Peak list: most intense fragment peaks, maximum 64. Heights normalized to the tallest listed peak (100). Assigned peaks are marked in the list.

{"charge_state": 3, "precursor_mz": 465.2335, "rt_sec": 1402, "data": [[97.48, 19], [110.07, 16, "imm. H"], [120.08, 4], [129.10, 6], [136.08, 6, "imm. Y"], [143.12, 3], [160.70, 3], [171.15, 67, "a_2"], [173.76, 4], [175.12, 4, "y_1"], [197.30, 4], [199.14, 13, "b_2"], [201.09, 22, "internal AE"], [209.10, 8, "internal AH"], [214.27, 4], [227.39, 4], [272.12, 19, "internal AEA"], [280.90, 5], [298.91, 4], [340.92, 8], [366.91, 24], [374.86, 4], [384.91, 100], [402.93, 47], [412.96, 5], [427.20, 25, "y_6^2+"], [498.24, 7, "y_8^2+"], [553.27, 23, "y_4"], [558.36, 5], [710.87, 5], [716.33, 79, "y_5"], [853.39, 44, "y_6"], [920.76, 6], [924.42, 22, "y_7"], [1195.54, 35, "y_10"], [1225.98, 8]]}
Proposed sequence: VVAEAAHYTNYR, probability 0.99
Chemical formula: C62H92N18O19; Precursor error: +0.0 ppm; Backbone bonds with an ion: 7 of 11; Order not fixed by the main ion series: A3-E4, T9-Y11

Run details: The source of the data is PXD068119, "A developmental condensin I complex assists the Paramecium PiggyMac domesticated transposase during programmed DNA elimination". Species: Paramecium tetraurelia. Digested with trypsin. Which instrument? timsTOF Pro 2.